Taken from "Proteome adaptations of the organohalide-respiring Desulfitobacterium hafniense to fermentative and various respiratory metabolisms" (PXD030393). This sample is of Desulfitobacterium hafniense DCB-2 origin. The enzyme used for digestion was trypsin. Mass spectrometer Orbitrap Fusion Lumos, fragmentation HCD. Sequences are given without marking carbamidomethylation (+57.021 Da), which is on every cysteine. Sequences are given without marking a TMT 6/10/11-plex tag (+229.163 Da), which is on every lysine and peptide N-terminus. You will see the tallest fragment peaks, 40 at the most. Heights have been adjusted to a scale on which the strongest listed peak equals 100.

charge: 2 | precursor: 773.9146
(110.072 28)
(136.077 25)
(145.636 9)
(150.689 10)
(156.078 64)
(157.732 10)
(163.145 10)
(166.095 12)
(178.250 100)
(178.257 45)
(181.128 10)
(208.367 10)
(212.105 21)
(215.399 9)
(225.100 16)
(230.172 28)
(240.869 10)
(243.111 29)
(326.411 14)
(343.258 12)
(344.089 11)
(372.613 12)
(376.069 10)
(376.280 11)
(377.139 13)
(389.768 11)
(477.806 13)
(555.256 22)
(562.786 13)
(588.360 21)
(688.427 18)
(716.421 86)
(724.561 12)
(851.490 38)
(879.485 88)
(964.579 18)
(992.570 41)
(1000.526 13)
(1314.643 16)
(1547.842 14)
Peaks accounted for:
110.07,imm(H)
136.08,imm(Y)
156.08,y1
212.11,internal PN
225.10,y2-H2O
230.17,intact tag
243.11,y2
343.26,b1
555.26,y5
588.36,b4
688.43,a5
716.42,b5
851.49,a6
879.49,b6
964.58,a7
992.57,b7
Best hit: IASSQYLPNTSH (confidence 99%)
Mass error: +10.1 ppm; Intensity explained: 58%; Protein: Type I phosphodiesterase/nucleotide pyrophosphatase (Dhaf_0617, B8FV37); Neutral mass: 1545.815 Da; Specificity: one end was not made by the enzyme; Order not fixed by the main ion series: A2-S4, P8-T10